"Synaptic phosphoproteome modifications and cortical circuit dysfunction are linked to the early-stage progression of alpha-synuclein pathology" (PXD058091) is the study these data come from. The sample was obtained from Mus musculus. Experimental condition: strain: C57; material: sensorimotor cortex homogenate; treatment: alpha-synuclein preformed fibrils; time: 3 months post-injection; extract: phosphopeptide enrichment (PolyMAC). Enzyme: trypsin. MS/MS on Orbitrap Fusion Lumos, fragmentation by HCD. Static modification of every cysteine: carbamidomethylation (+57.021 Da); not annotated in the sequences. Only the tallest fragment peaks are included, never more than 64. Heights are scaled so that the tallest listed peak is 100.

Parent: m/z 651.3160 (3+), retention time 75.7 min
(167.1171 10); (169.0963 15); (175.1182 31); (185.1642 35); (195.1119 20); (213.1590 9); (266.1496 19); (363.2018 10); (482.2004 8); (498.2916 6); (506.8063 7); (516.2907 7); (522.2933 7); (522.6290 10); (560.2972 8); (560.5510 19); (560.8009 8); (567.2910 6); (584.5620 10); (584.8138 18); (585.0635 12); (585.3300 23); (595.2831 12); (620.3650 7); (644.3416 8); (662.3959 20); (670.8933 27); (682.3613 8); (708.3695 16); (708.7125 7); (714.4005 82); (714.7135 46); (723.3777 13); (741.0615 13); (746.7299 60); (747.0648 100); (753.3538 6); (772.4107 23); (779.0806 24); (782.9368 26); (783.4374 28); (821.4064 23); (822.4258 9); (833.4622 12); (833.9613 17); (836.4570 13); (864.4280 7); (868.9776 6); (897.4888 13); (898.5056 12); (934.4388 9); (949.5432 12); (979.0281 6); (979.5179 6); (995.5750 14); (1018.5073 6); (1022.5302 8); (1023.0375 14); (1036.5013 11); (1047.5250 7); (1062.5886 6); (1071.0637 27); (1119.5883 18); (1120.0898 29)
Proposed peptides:
* LVSQEHLLLS(+79.97)S(+79.97)PEALR [very likely, 90%]
PTMs: phosphorylation on S10 and phosphorylation on S11; Formula: C79H136N22O31P2; Protein: Protein shisa-7 (Shisa7, Q8C3Q5); Observed mass: 1950.926 Da
Matched peaks: 185.1642 (a2), 175.1182 (y1), 821.4064 (y14-H3PO4^2+), 585.3300 (y5), 934.4388 (y8-H3PO4), 213.1590 (b2), 1047.5250 (y9-H3PO4)